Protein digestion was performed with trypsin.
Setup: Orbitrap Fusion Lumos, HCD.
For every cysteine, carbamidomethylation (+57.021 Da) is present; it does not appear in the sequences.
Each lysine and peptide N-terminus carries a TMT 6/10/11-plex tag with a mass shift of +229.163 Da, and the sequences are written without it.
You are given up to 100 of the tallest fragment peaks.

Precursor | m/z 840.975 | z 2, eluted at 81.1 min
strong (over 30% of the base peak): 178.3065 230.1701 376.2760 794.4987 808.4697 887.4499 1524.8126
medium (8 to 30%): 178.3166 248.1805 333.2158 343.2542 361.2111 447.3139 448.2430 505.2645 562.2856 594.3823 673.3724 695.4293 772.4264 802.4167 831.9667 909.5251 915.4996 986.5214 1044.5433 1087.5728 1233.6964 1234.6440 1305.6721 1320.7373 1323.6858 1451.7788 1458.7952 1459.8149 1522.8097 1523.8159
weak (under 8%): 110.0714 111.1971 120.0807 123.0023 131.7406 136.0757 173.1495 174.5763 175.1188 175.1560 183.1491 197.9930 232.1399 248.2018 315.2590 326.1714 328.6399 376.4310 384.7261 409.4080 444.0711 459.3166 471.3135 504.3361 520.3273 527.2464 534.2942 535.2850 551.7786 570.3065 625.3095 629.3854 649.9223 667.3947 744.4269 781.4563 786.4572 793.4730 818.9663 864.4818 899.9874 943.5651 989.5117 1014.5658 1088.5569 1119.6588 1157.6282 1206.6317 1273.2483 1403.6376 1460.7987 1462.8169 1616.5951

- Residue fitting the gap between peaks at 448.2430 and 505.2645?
  It works out to 57.0215, which fits glycine (G) (residue mass 57.0215).

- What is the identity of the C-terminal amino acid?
  K = lysine.

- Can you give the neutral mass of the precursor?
  A neutral mass of 1679.935 Da follows from (m/z − 1.00728) × 2.

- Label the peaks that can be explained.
  230.1701 = intact tag, 887.4499 = b7, 376.2760 = y1, 794.4987 = y5, 361.2111 = b1, 447.3139 = y2, 986.5214 = b8, 695.4293 = y4, 1320.7373 = y11, 594.3823 = y3, 562.2856 = b4, 448.2430 = b2, 1305.6721 = b11, 831.9667 = precursor-18^2, 909.5251 = y6, 772.4264 = b6, 333.2158 = a1, 1087.5728 = b9, 505.2645 = b3, 1233.6964 = y10, 1234.6440 = b10, 744.4269 = a6, 1119.6588 = y8, 120.0807 = Imm-F, 534.2942 = a4, 326.1714 = internal PID

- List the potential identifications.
  * MSGGPIDVTFAK, 0.99